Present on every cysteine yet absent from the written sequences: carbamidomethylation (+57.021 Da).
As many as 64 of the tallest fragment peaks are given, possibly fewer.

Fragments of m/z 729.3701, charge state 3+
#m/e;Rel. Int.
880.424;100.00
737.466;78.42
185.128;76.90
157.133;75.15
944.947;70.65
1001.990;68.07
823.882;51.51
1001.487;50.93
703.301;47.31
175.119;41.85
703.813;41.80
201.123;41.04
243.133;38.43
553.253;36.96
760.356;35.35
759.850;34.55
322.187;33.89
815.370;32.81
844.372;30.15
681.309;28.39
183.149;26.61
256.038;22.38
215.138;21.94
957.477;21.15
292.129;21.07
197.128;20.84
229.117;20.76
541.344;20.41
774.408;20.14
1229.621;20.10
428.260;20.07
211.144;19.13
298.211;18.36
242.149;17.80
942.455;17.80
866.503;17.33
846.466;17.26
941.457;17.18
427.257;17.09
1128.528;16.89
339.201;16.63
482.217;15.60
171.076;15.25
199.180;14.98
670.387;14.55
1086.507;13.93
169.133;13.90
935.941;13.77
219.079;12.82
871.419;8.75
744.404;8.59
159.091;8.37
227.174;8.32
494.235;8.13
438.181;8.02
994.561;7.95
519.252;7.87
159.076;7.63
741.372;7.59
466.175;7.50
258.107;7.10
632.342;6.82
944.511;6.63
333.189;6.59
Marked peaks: 175.12 [y_1]; 482.22 [y_3]; 553.25 [y_4]; 681.31 [y_5]; 844.37 [y_6]; 1086.51 [y_8]; 703.30 [y_11++]; 759.85 [y_12++]; 823.88 [y_13++]; 880.42 [y_14++]; 944.95 [y_15++]; 1001.49 [y_16++]; 185.13 [b_2]; 298.21 [b_3]; 427.26 [b_4]; 1229.62 [b_11]; 815.37 [y_13-NH3++]; 871.42 [y_14-H2O++]; 935.94 [y_15-H2O++]; 157.13 [a_2]; 183.15 [LP-CO internal]; 199.18 [LL-CO internal]; 211.14 [LP internal]; 215.14 [LE-CO internal]; 227.17 [LL internal]; 242.15 [LQ internal]; 243.13 [LE internal]; 292.13 [YQ internal]; 339.20 [QLP internal]; 760.36 [y_12++ isotope]; 1001.99 [y_16++ isotope]
Peptide candidates: {"ALLELQLPAEELYQAFCR with a sodium ion in place of a proton (+21.982 Da) (unlocalised)": "fairly high, 90%"}
From protein: Tr-type G domain-containing protein (PTTT1_LOCUS10886, A0A8J9X1A3)
Protein positions: 71-88
Protein's organism: Phaeodactylum tricornutum

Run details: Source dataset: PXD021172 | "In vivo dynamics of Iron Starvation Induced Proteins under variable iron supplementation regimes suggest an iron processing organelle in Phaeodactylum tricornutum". The analysed material came from Phaeodactylum tricornutum. enzyme=trypsin. Instrument | Q Exactive Plus.